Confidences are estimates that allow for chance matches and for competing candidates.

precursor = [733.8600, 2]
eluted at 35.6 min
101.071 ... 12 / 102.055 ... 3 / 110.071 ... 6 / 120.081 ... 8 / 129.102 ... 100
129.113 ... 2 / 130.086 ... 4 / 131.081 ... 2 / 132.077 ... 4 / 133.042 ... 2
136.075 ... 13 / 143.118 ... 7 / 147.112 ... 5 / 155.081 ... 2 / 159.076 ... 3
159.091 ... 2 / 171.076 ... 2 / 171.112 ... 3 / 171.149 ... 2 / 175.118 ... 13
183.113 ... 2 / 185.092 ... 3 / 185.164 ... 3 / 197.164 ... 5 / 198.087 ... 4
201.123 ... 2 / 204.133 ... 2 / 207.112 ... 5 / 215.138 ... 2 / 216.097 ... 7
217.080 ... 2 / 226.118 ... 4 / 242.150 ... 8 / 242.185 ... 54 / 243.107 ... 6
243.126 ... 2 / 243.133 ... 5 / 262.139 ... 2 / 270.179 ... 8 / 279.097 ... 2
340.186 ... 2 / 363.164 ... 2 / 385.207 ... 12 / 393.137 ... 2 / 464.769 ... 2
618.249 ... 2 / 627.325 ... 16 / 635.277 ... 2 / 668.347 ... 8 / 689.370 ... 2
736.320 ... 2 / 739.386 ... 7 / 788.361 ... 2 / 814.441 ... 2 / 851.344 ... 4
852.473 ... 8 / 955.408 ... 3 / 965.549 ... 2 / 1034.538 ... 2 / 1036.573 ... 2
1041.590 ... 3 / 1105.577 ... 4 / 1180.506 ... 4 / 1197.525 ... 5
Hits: unknown
Neutral mass: 1465.705 Da

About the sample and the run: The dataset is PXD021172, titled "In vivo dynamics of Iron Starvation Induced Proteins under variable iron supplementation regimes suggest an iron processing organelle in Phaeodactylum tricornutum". The sample under study is from Phaeodactylum tricornutum. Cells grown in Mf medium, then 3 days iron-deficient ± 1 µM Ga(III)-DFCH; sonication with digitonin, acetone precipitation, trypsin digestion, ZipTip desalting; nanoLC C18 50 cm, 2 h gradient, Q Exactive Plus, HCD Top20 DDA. The sample: material: cells. Cleavage enzyme: trypsin. Mass spectrometer: Q Exactive Plus.